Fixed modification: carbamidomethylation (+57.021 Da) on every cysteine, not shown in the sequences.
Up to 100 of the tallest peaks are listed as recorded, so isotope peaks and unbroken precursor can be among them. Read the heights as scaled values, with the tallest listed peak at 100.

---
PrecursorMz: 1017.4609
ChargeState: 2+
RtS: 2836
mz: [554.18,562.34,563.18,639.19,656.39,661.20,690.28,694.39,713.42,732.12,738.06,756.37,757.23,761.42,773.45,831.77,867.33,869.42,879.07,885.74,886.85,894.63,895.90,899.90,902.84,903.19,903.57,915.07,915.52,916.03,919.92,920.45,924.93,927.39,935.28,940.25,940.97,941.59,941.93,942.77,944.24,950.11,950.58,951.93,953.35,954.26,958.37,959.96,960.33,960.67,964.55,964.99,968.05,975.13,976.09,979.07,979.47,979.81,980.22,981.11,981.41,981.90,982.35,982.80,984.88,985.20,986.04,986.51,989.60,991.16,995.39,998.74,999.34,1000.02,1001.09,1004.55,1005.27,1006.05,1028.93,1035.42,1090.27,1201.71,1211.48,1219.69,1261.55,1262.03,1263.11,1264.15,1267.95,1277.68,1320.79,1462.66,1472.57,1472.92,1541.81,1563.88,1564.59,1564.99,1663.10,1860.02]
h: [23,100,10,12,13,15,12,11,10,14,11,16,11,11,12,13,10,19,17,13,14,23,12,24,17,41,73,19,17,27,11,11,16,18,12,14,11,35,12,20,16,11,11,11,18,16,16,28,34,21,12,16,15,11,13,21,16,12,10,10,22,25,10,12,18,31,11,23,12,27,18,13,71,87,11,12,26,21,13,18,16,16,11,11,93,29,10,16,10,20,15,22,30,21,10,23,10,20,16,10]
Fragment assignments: y(4) = 562.34 | y(5) = 661.20 | y(8) = 920.45 | y(9) = 1035.42 | y(11) = 1261.55 | y(13) = 1462.66 | y(14) = 1563.88 | y(19)²⁺ = 960.33 | b(9) = 773.45 | b(11) = 999.34 | b(16) = 1472.57 | b(7)-H2O = 554.18 | b(9)-NH3 = 756.37 | b(11)-H2O = 981.41 | y(4) M+1 = 563.18
What it could be: {"DGAGAVTSNPEDTSAVSWNR": "very strong, 99%"}
Monoisotopic mass: 2032.9086 Da
Error: -0.7 ppm
Explained intensity: 25%
Bonds covered: 8 of 19
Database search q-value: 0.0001
Protein: Polyglutamine-binding protein 1 (At2g41020, Q67ZZ1)
Taxon: Arabidopsis thaliana

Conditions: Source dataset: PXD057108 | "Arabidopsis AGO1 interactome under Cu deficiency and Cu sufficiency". The sample analysed here came from Arabidopsis thaliana. Sample details: strain: Col-0; material: seedlings; time: 12 days growth; extract: Strep-Tactin affinity purification of TST-AGO1 complexes. The protease used was trypsin. The spectra come from Orbitrap Fusion, and fragmentation was by CID. Fragment masses are of low resolution, good to about 0.5 m/z.